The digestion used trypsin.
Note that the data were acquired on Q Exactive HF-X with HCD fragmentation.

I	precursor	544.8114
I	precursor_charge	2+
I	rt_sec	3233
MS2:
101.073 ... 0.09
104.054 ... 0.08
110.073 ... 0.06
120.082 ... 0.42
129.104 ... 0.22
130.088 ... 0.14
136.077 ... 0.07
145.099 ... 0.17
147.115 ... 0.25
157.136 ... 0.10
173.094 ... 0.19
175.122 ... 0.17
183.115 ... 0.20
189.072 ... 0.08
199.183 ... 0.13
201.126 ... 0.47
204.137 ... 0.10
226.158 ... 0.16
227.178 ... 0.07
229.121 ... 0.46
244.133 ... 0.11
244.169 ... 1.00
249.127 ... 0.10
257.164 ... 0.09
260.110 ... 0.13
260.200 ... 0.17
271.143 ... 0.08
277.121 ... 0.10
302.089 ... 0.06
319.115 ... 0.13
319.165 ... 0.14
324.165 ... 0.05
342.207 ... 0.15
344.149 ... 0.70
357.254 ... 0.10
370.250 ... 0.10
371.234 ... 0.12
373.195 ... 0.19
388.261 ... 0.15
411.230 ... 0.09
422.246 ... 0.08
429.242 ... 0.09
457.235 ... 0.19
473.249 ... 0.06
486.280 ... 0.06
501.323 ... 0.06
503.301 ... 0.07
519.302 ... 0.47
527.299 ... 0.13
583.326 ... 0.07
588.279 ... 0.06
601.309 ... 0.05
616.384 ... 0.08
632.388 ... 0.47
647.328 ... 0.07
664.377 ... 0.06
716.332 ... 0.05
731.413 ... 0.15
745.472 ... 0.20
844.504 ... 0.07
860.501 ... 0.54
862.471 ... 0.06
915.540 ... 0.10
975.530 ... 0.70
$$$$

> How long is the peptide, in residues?
Its length is 9 residues.

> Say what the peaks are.
101.073 Q immonium
104.054 M immonium
129.104 y1-H2O
130.088 y1-NH3
147.115 y1
199.183 internal-LL-CO
201.126 a2
227.178 internal-LL
229.121 b2
260.110 internal-MQ
260.200 y2
342.207 internal-DLL
344.149 b3
370.250 y3-H2O
371.234 y3-NH3
373.195 internal-LMQ
388.261 y3
422.246 y7-NH3++
429.242 a4
457.235 b4
473.249 internal-DLLM
486.280 internal-LLMQ
519.302 y4
632.388 y5
745.472 y6
860.501 y7
975.530 y8

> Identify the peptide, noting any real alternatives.
IDDLLMQIK
How sure: firm

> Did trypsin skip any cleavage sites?
None.